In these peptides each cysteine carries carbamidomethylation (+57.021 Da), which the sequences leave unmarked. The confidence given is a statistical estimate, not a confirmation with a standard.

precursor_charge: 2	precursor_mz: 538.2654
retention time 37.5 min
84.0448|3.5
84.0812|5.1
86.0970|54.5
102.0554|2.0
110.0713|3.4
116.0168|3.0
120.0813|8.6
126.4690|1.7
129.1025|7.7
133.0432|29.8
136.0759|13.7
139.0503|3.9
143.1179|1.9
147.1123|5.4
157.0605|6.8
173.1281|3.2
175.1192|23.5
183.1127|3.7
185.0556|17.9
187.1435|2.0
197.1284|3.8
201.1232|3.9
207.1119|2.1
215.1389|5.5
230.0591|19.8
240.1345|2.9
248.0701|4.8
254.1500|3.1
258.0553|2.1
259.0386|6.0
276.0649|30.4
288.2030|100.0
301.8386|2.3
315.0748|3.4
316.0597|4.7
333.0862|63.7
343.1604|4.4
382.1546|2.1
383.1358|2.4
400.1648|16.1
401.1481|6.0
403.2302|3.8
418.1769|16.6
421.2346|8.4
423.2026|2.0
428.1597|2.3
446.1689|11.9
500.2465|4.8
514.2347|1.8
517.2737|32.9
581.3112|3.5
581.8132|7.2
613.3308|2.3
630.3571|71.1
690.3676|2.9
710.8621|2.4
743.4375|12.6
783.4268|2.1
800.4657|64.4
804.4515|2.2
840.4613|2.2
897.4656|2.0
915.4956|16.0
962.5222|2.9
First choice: CDGLINDIR
Estimated confidence: near certain, 99%
Chemical formula: C43H74N14O16S; Monoisotopic mass: 1074.5128 Da; Precursor error: +3.2 ppm; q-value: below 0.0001; Protein match: Glutamate decarboxylase (SMACR_12755, A0A8S8ZNC3); Location: 457-465; Taxon: Sordaria macrospora; Neutral mass: 1074.516 Da
Peaks accounted for:
mz,ion
175.12,y1
288.20,y2
403.23,y3
517.27,y4
630.36,y5
743.44,y6
800.47,y7
915.50,y8
276.06,b2
333.09,b3
446.17,b4
500.25,y4-NH3
613.33,y5-NH3
258.06,b2-H2O
315.07,b3-H2O
428.16,b4-H2O
133.04,a1
248.07,a2
418.18,a4
343.16,IND internal
86.10,L/I immonium

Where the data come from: The biological material was derived from Sordaria macrospora. Experimental condition: strain: R19027 (wild type); genotype: wild type; genome: PRJNA391581; material: mycelium; time: 7 days; medium: BMM liquid medium; method: trypsin digestion, pH 8. The digestion used trypsin.